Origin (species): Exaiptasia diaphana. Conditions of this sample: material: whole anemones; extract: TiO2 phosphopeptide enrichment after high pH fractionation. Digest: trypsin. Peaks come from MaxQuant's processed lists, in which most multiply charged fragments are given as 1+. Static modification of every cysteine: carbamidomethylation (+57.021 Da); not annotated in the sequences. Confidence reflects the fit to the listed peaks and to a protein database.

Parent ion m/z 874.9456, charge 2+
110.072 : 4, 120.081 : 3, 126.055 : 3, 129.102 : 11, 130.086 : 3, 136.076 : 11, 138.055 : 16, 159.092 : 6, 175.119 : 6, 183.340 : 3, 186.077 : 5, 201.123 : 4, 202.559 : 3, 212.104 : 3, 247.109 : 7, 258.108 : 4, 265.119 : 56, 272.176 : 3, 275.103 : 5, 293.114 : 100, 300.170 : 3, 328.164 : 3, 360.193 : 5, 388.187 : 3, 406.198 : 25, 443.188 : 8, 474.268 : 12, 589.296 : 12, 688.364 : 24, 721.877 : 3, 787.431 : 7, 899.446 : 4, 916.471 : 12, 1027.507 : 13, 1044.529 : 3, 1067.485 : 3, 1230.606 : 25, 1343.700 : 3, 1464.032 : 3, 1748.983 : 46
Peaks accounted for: 129.102 = y1-H2O | 130.086 = y1-NH3 | 136.076 = imm Y | 159.092 = imm W | 258.108 = int. QE | 265.119 = a2 | 272.176 = int. IW-CO | 275.103 = b2-H2O | 293.114 = b2 | 300.170 = int. IW | 328.164 = int. NNV | 388.187 = b3-H2O | 406.198 = b3 | 443.188 = int. VDNN | 474.268 = y4 | 589.296 = y5 | 688.364 = y6 | 787.431 = y7 | 899.446 = y8-NH3 | 916.471 = y8 | 1027.507 = y9-NH3 | 1044.529 = y9 | 1230.606 = y10 | 1343.700 = y11
Interpretation: EYIIWQEVVDNNVK
ID confidence: 0.99
PTMs: none; Chemical formula: C80H121N19O25; Mass error: -0.8 ppm; Explained intensity: 76%; Bond coverage: 9 of 13; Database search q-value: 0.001; From protein: beta-N-acetylhexosaminidase (A0A913YGA7); Protein positions: 200-213; Taxon: Exaiptasia diaphana; Neutral mass: 1747.877 Da